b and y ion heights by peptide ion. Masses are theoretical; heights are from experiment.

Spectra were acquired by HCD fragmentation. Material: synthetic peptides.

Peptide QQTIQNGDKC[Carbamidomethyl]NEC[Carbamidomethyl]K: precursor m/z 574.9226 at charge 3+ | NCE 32
147.113 21 y1
307.143 68 y2
419.681 15 y6++
505.705 19 y8++
550.229 11 y4
562.727 52 y9++
626.756 66 y10++
683.298 34 y11++
710.260 39 y5
733.822 100 y12++
838.355 22 y6
1010.403 17 y8
1124.446 26 y9

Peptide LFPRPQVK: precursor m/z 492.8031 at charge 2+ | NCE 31
147.113 7 y1
246.181 2 y2
261.160 10 b2
362.727 37 y6++
370.216 1 b6++
436.261 12 y7++
471.293 4 y4
514.314 2 b4
627.394 2 y5
724.446 100 y6
739.425 5 b6
838.493 3 b7
871.515 7 y7

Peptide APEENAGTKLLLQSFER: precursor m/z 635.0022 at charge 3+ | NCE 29
169.097 41 b2
175.119 27 y1
226.119 1 y3++
269.635 1 y4++
298.140 21 b3
304.162 6 y2
333.664 4 y5++
390.206 7 y6++
427.182 12 b4
446.748 2 y7++
449.717 3 b9++
451.230 14 y3
503.290 2 y8++
506.259 21 b10++
538.262 70 y4
541.225 17 b5
562.801 15 b11++
567.338 12 y9++
612.262 9 b6
617.861 5 y10++
619.343 6 b12++
646.372 31 y11++
666.321 91 y5
669.284 2 b7
681.891 29 y12++
683.372 4 b13++
726.888 1 b14++
738.912 52 y13++
770.332 7 b8
779.405 90 y6
803.433 62 y14++
864.944 2 b16++
867.955 100 y15++
892.489 54 y7
898.427 8 b9
916.481 21 y16++
1005.573 25 y8
1011.511 8 b10
1124.595 5 b11
1133.668 4 y9
1234.715 1 y10
1237.679 1 b12
1291.737 3 y11

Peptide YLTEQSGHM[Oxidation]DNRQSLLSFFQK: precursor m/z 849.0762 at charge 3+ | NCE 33
147.113 57 y1
275.171 36 y2
277.155 100 b2
378.202 16 b3
422.240 56 y3
569.308 31 y4
656.340 38 y5
684.375 49 y11++
883.936 17 y14++
912.446 20 y15++
955.963 33 y16++
988.960 28 b17++
1062.494 30 b18++
1084.513 16 y18++
1135.037 52 y19++
1136.029 29 b19++

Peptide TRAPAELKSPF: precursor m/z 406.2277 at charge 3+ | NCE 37
165.100 3 b3++
166.086 30 y1
213.627 4 b4++
258.156 28 b2
263.139 57 y2
329.193 100 b3
350.171 18 y3
426.246 2 b4
477.772 10 b9++
478.266 12 y4
497.283 45 b5
591.350 2 y5
626.326 32 b6
739.410 8 b7
867.505 1 b8

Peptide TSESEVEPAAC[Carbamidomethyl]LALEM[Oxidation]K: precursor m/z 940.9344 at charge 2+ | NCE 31
147.113 4 y1
189.087 10 b2
294.148 11 y2
318.130 10 b3
405.162 13 b4
423.191 12 y3
534.204 17 b5
536.275 14 y4
560.280 7 y10++
607.312 13 y5
633.273 10 b6
720.396 7 y6
762.315 5 b7
880.427 9 y7
951.464 11 y8
1022.501 5 y9
1119.554 100 y10
1248.596 40 y11
1347.665 18 y12
1563.739 9 y14

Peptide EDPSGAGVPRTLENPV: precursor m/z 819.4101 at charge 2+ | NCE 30
215.139 100 y2
245.077 7 b2
329.182 10 y3
342.130 1 b3
429.162 1 b4
458.225 1 y4
486.183 4 b5
557.220 11 b6
571.309 1 y5
590.801 6 b12++
614.242 7 b7
655.323 1 b13++
697.375 25 y14++
713.310 12 b8
760.871 1 b15++
828.457 2 y7
925.510 64 y8
966.464 1 b10
1024.579 5 y9
1067.512 1 b11
1081.600 29 y10
1152.637 10 y11
1180.596 10 b12
1209.659 14 y12
1296.691 8 y13
1309.638 7 b13
1393.743 4 y14
1423.681 14 b14

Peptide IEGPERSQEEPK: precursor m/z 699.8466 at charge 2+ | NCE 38
147.113 19 y1
243.134 13 b2
244.166 100 y2
300.155 3 b3
373.208 2 y3
502.251 2 y4
513.746 1 b9++
550.273 2 y9++
578.783 22 y10++
643.305 8 y11++
682.352 4 b6
717.341 3 y6
769.384 2 b7
873.442 3 y7
897.442 5 b8
1026.485 27 b9
1099.538 3 y9
1155.528 53 b10
1156.559 40 y10
1285.602 7 y11